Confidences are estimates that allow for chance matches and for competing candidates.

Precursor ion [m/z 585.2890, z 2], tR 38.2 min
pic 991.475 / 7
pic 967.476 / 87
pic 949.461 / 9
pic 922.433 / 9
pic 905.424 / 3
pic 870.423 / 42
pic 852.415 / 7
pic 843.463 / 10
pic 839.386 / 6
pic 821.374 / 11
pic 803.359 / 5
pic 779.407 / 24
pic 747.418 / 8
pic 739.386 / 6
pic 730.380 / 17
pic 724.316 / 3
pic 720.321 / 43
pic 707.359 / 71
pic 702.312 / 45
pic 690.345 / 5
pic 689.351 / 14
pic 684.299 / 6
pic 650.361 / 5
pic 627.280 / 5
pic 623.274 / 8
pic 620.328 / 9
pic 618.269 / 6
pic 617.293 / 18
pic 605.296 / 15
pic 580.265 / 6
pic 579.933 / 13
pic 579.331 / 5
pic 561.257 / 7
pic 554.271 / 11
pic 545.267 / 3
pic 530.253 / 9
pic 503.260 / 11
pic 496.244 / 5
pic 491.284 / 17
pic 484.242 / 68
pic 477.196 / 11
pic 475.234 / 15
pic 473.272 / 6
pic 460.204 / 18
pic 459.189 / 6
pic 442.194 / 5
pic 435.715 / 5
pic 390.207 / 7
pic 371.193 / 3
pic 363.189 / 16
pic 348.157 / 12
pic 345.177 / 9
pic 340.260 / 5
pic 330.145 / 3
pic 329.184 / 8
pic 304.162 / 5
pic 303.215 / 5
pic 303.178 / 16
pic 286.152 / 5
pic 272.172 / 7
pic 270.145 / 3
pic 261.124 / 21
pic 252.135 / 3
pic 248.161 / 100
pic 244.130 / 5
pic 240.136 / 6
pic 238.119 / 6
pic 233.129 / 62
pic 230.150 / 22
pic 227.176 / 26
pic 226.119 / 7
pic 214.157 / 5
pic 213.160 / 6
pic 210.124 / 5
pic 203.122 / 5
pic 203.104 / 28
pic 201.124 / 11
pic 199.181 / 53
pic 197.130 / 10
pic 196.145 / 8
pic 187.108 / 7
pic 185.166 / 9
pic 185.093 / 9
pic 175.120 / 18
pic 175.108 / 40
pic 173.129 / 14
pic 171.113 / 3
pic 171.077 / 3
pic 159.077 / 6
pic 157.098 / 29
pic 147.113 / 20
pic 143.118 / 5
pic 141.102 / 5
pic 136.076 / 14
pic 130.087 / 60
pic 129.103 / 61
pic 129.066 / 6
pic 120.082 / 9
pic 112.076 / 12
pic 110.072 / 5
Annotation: {"147.113": "y1 +K", "248.161": "y2 +T", "363.189": "y3 +D", "491.284": "y4 +K", "620.328": "y5 +E", "707.359": "y6 +S", "870.423": "y7 +Y", "435.715": "y7++", "967.476": "y8 +P", "484.242": "y8++", "203.104": "b2 +TT", "129.103": "y1-H2O", "130.087": "y1-NH3", "230.150": "y2-H2O", "345.177": "y3-H2O", "473.272": "y4-H2O", "689.351": "y6-H2O", "852.415": "y7-H2O", "949.461": "y8-H2O", "475.234": "y8-H2O++", "185.093": "b2-H2O", "175.108": "a2", "233.129": "internal PY-CO", "244.130": "internal KD", "261.124": "internal PY", "330.145": "internal PYS-H2O", "348.157": "internal PYS", "460.204": "internal SEKD", "605.296": "internal PYSEK", "720.321": "internal PYSEKD", "136.076": "imm. Y"}
Candidate: TTPYSEKDTK
Probability: 99%
Formula: C50H80N12O20; Mass error: +1.9 ppm; Explained intensity: 59%; Cleavages seen: 8 of 9; Precursor neutral mass: 1168.563 Da; Order not fixed by the main ion series: none

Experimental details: The sample was obtained from Homo sapiens. Which fragmentation method? HCD.